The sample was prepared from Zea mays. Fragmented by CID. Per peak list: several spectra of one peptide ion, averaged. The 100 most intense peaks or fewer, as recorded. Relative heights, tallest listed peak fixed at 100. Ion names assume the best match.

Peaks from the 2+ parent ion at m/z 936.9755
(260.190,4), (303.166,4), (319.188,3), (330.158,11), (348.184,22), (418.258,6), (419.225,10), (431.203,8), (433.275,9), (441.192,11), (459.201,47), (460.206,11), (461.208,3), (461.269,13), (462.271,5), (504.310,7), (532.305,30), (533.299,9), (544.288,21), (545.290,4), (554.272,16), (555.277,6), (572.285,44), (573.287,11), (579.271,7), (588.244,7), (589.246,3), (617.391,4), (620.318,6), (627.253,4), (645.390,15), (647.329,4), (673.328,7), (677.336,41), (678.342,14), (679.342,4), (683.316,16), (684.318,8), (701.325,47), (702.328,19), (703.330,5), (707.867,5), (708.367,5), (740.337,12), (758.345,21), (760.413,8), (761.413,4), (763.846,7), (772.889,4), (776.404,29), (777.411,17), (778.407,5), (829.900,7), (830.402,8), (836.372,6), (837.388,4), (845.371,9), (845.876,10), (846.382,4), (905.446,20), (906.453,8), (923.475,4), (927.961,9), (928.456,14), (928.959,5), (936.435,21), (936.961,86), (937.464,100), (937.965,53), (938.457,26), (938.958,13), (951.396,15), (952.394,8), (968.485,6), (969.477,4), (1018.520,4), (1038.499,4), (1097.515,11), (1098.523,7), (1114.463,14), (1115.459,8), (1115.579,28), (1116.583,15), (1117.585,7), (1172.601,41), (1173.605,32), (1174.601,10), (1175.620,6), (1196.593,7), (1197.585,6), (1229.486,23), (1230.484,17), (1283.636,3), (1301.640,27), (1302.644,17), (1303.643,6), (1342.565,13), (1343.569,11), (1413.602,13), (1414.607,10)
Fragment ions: y2+ (260.190), y4+ (418.258), y6+ (620.318), y7+ (677.336), y8+ (776.404), y9+ (905.446), y10+ (1018.520), y11+ (1115.579), y12+ (1172.601), y13+ (1301.640), y14++ (707.867), y16++ (829.900), b3+ (330.158), b4+ (459.201), b5+ (572.285), b6+ (701.325), b7+ (758.345), b9+ (968.485), b10+ (1097.515), b11+ (1196.593), y13-H2O+ (1283.636), b4-H2O+ (441.192), b5-H2O+ (554.272), b6-H2O+ (683.316), b7-H2O+ (740.337), b8-H2O+ (837.388), a4+ (431.203), a5+ (544.288), a6+ (673.328), precursor-H2O++ (927.961), precursor-NH3++ (928.456), precursor++ (936.961), b4+ iso1 (460.206), b4+ iso2 (461.208), a5+ iso1 (545.290), b5-H2O+ iso1 (555.277), b5+ iso1 (573.287), y7+ iso1 (678.342), y7+ iso2 (679.342), b6-H2O+ iso1 (684.318), b6+ iso1 (702.328), b6+ iso2 (703.330), y14++ iso1 (708.367), y8+ iso1 (777.411), y8+ iso2 (778.407), y16++ iso1 (830.402), y9+ iso1 (906.453), precursor-NH3++ iso1 (928.959), precursor++ iso1 (937.464), precursor++ iso2 (937.965), precursor++ iso3 (938.457), b9+ iso1 (969.477), b10+ iso1 (1098.523), y11+ iso1 (1116.583), y11+ iso2 (1117.585), y12+ iso1 (1173.605), y12+ iso2 (1174.601), y12+ iso3 (1175.620), b11+ iso1 (1197.585), y13+ iso1 (1302.644), y13+ iso2 (1303.643)
Best candidate: TLDEIEGPLEVGSDGTLK
Conf.: very strong
PTMs: none
Chemical formula: C80H133N19O32
Theoretical neutral mass: 1871.9364 Da
Explained intensity: 73%
Bonds covered: 13 of 17
Residues the ladder does not order: T1-L2, S13-D14, G15-T16, L17-K18